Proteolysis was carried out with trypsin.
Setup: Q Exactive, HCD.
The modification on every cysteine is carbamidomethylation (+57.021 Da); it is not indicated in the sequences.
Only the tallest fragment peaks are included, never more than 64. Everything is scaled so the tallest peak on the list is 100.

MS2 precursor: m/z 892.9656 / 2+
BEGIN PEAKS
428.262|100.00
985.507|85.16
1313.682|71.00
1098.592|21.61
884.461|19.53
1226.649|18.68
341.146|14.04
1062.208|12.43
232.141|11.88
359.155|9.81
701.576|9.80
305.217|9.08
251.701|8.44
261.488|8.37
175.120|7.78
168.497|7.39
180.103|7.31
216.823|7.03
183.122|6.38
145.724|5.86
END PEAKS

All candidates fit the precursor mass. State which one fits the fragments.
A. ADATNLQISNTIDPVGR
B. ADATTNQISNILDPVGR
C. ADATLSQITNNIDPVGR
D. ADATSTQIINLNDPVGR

C, that is, ADATLSQITNNIDPVGR. Matched ions (b and y): 4 for A, 4 for B, 9 for C and 5 for D.

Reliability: confident
Assigned peaks: y1 175.120; y2 232.141; b4-H2O 341.146; b4 359.155; y4 428.262; y8 884.461; y9 985.507; y10 1098.592; y11 1226.649; y12 1313.682